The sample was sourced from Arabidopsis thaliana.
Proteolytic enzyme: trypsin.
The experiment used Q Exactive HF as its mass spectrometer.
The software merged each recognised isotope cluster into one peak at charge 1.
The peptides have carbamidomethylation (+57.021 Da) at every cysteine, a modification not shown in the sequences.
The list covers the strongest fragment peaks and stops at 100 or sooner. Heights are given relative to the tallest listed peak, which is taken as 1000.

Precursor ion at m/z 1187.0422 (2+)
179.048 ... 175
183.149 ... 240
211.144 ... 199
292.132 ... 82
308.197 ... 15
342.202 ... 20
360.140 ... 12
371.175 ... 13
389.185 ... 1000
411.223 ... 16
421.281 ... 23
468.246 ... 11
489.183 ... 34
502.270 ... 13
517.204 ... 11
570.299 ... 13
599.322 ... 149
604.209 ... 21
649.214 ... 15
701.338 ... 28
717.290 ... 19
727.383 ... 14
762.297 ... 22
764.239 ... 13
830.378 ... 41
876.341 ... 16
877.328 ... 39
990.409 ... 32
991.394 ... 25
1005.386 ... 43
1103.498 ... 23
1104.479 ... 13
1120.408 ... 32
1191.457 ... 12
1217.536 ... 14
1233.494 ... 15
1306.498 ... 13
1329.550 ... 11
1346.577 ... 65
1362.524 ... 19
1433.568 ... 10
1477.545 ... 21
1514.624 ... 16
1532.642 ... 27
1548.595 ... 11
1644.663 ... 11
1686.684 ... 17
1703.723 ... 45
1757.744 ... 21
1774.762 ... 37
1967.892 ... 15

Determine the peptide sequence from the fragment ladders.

The uncharged mass of the precursor at m/z 1187.0422 (2+) is 2372.070 Da.

y-ion series, C-terminus onward, starting at 19.018 (water plus a proton):
y1 179.048: +160.030 = C(+57.02)
y2 292.132: +113.084 = L/I
y3 389.185: +97.053 = P
y4 502.270: +113.085 = L/I
y5 599.322: +97.052 = P
y? 727.383: +128.061 = a gap (could be Q, or A + G, in either order)
The last y ion falls 1645.69 short of MH+, which corresponds to a gap of unknown composition

b ions, from the N-terminus, starting at a proton (1.007):
b? 342.202: +341.195 = a gap of unknown composition
b? 570.299: +228.097 = a gap (could be D + L/I, or E + V, or M + P, or N + N, in either order)
b? 701.338: +131.039 = M
b? 830.378: +129.040 = E
b? 990.409: +160.031 = C(+57.02)
b? 1103.498: +113.089 = L/I
b? 1217.536: +114.038 = N
b? 1346.577: +129.041 = E
b? 1703.723: +357.146 = a gap of unknown composition
b? 1774.762: +71.039 = A

The complement of y 727.383 lies 300.12 from b 1346.577: a gap (could be H + Y, or N + W, in either order)
The complement of y 727.383 lies 57.02 from b 1703.723: G

That gives [341.195 Da][228.097 Da]MECLNE[300.12 Da]GAPLPLC; these steps do not settle the rest. Mass does not tell L from I, so L stands for either.

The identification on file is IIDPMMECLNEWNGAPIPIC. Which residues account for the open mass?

341.195 Da is IID, whose residues add up to 341.195.
228.097 Da is PM, whose residues add up to 228.093.
300.12 Da is WN, whose residues add up to 300.122.
Whole peptide: calculated 2372.067 Da, measured 2372.070.

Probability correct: 0.99
What each peak is: 389.185 y3; 183.149 int. PI-CO; 211.144 int. PI; 179.048 y1; 599.322 y5; 292.132 y2; 1346.577 b11; 1703.723 b14; 830.378 b7; 1774.762 b15; 489.183 int. PMME; 990.409 b8; 701.338 b6; 421.281 int. PIPI; 1103.498 b9; 762.297 int. PMMECL; 1757.744 b15-NH3; 342.202 b3; 1686.684 b14-NH3; 308.197 int. PIP; 649.214 int. PMMEC; 727.383 y7; 1217.536 b10; 570.299 b5; 502.270 y4; 371.175 y3-H2O; 360.140 int. PMM; 517.204 int. ECLN; 1329.550 b11-NH3